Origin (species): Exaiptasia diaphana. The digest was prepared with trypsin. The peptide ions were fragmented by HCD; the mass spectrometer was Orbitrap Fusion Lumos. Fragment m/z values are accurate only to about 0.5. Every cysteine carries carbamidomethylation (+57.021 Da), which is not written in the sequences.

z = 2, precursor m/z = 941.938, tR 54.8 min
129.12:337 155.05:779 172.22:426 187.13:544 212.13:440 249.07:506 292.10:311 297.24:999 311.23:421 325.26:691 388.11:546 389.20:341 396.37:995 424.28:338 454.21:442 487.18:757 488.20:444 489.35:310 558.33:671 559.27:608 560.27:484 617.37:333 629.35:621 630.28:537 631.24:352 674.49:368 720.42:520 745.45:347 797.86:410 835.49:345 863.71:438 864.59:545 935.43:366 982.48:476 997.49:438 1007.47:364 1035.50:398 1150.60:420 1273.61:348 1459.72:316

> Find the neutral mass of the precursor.
Taking the proton mass 1.00728 off the m/z and then multiplying by 2 gives 1881.861 Da.

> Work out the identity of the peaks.
249.07	y2+
720.42	y6+
835.49	y7+
982.48	y8+
1273.61	y10+
1459.72	y12+
311.23	b4+
424.28	b5+
129.12	a2+

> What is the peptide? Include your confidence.
VGPGLGEYQFDKETLDD (99%)

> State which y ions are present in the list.
y2, y6, y7, y8, y10 and y12.

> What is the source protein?
Ferritin (A0A913XC47), residues 154 to 170.

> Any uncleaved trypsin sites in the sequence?
The missed-cleavage count is 1, with no cut after K12.

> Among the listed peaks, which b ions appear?
b4 and b5.